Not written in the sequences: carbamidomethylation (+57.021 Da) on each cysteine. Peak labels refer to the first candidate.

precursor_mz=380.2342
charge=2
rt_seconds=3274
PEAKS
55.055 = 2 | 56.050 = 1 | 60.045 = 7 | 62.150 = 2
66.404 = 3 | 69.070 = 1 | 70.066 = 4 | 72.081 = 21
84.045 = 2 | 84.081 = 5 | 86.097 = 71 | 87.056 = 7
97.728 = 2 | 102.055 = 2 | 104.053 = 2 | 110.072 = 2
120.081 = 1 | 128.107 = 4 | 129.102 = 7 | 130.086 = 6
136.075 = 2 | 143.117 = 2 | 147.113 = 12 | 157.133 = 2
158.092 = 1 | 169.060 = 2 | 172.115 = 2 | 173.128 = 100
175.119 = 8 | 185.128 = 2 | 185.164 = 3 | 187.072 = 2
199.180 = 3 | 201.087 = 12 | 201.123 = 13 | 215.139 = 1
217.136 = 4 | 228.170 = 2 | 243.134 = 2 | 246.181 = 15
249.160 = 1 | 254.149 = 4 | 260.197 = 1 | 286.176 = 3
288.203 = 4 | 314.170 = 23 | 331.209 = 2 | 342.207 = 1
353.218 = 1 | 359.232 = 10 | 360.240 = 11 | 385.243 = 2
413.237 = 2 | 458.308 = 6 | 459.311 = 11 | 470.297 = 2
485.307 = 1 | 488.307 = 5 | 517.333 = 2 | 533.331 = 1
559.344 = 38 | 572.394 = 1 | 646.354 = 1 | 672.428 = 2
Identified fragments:
147.113 y1 +K
246.181 y2 +V
488.307 y4 +EI
559.344 y5 +A
672.428 y6 +L
201.123 b2 +SL
129.102 y1-H2O
130.086 y1-NH3
228.170 y2-H2O
470.297 y4-H2O
254.149 b3-H2O
60.045 a1
173.128 a2
157.133 int. LA-CO
185.128 int. LA
201.087 int. AE
215.139 int. EI-CO
243.134 int. EI
314.170 int. LAE
413.237 int. AEIV
72.081 V immonium
84.045 E-H2O immonium
84.081 K-NH3 immonium
86.097 L/I immonium
102.055 E immonium
Rank 1: SLAEIVK
ID confidence: likely

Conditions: The sample was obtained from Mus musculus. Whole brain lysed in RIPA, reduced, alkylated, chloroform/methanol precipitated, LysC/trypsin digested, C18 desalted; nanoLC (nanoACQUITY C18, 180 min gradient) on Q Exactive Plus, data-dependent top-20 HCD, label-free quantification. Sample details: material: whole brain; genotype: wild type (Grb2 fl/fl control). Proteins were proteolysed with trypsin. Instrument: Q Exactive Plus (fragmentation by HCD).